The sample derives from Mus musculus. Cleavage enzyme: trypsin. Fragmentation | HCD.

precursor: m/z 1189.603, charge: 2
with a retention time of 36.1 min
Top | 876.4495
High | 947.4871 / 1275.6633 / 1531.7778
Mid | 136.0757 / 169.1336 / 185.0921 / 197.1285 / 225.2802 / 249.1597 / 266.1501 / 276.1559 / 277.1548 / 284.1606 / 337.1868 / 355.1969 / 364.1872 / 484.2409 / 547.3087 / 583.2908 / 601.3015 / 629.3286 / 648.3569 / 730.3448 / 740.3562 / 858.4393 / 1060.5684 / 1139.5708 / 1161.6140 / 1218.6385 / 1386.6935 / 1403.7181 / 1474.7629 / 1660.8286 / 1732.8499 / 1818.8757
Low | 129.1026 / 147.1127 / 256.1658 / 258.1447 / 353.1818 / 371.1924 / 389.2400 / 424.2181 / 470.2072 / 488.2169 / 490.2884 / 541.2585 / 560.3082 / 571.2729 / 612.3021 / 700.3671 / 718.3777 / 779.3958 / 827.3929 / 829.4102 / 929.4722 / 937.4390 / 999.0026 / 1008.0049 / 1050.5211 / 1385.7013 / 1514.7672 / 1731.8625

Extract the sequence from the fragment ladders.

The precursor appears at m/z 1189.603 with charge 2+; its neutral mass is 2377.191 Da.

y series read C-terminus first; origin at water plus a proton (19.018):
y1 147.1127: +128.0949 = K
y2 276.1559: +129.0432 = E
y3 389.2400: +113.0841 = L/I
y4 490.2884: +101.0484 = T
y5 547.3087: +57.0203 = G
y6 648.3569: +101.0482 = T
y7 779.3958: +131.0389 = M
y8 876.4495: +97.0537 = P
y9 947.4871: +71.0376 = A
y10 1060.5684: +113.0813 = L/I
y11 1161.6140: +101.0456 = T
y12 1218.6385: +57.0245 = G
y13 1275.6633: +57.0248 = G
y14 1403.7181: +128.0548 = Q
y15 1474.7629: +71.0448 = A
y16 1531.7778: +57.0149 = G
y17 1660.8286: +129.0508 = E
y18 1731.8625: +71.0339 = A
y19 1818.8757: +87.0132 = S
The last y ion falls 559.32 short of MH+, which corresponds to unidentified residues

b series, N-terminal residue first, counted from a proton (1.007):
b2 277.1548: +276.1475 = a mass that would fit L/I + Y
b3 364.1872: +87.0324 = S
b5 560.3082: +196.1210 = a mass that would fit P + V
b7 718.3777: +158.0695 = a mass that would fit A + S, or G + T

Result: [gap 276.1475]S[gap 196.1210]SAEGAQGGTLAPMTGTLEK, incomplete where a mass is shown. L = Leu or Ile.

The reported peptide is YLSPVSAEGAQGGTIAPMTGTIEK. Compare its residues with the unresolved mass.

276.1475 Da is YL, whose residues add up to 276.147.
196.1210 Da is PV, whose residues add up to 196.121.
Its calculated mass is 2377.184 Da, and the precursor gives 2377.191.

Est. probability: 99%
Assignments: 129.1026 y1-H2O+ | 136.0757 imm. Y | 147.1127 y1+ | 169.1336 int. PV-CO | 185.0921 int. SP | 197.1285 int. PV | 249.1597 a2+ | 258.1447 y2-H2O+ | 266.1501 int. SPV-H2O | 276.1559 y2+ | 277.1548 b2+ | 284.1606 int. SPV | 355.1969 int. PVSA | 364.1872 b3+ | 371.1924 int. SPVS | 389.2400 y3+ | 484.2409 int. PVSAE | 488.2169 int. PMTGT | 490.2884 y4+ | 541.2585 int. PVSAEG | 547.3087 y5+ | 560.3082 b5+ | 601.3015 int. PMTGTI | 629.3286 b6-H2O+ | 648.3569 y6+ | 700.3671 b7-H2O+ | 718.3777 b7+ | 779.3958 y7+ | 829.4102 b8-H2O+ | 858.4393 y8-H2O+ | 876.4495 y8+ | 929.4722 y9-H2O+ | 947.4871 y9+ | 999.0026 y21-H2O++ | 1008.0049 y21++ | 1060.5684 y10+ | 1161.6140 y11+ | 1218.6385 y12+ | 1275.6633 y13+ | 1385.7013 y14-H2O+ | 1386.6935 y14-NH3+ | 1403.7181 y14+ | 1474.7629 y15+ | 1531.7778 y16+ | 1660.8286 y17+ | 1731.8625 y18+ | 1818.8757 y19+